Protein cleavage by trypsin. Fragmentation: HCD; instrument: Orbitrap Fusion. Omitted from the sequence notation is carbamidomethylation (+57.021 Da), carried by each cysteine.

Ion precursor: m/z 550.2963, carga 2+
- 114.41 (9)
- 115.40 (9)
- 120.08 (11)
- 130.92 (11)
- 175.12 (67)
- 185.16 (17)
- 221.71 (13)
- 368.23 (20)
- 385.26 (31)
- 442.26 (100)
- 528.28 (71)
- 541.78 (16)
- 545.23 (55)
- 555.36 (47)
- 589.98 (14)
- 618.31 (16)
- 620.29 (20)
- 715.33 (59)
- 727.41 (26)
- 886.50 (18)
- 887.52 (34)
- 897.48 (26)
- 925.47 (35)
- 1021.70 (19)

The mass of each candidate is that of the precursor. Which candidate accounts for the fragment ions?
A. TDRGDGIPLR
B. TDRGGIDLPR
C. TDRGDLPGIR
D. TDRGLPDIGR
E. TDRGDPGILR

Answer A: TDRGDGIPLR.

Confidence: 0.99
Fragment annotation:
y(1): 175.12
y(3)-NH3: 368.23
y(3): 385.26
y(8)²⁺: 442.26
prec-NH3²⁺: 541.78
b(5): 545.23
y(5): 555.36
b(7): 715.33
y(7): 727.41
a(9): 897.48
b(9): 925.47